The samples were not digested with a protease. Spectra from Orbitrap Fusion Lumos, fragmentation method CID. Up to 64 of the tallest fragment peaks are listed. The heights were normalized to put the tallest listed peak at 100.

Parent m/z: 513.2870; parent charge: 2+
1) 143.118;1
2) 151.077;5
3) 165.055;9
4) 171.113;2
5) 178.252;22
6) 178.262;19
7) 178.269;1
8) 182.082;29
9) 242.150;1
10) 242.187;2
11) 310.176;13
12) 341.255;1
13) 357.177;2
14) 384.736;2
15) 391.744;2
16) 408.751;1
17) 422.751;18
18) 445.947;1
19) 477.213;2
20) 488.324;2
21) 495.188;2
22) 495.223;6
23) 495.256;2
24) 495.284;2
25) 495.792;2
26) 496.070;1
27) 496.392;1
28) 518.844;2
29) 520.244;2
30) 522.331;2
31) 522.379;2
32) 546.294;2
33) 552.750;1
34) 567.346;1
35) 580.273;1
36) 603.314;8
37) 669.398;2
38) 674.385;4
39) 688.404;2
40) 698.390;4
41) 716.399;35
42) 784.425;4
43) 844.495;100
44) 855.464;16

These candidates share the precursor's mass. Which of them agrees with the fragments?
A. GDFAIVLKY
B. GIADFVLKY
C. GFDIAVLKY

B, peptide GIADFVLKY. The b and y ions that match come to 7 for A, 13 for B and 7 for C.

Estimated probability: 99%
Interpreted peaks: 143.118 is a2+, 171.113 is b2+, 182.082 is y1+, 242.150 is b3+, 242.187 is int LK, 310.176 is y2+, 341.255 is int VLK, 357.177 is b4+, 422.751 is b8++, 488.324 is int FVLK, 522.331 is y4+, 603.314 is b6+, 669.398 is y5+, 688.404 is a7+, 698.390 is b7-H2O+, 716.399 is b7+, 784.425 is y6+, 844.495 is b8+, 855.464 is y7+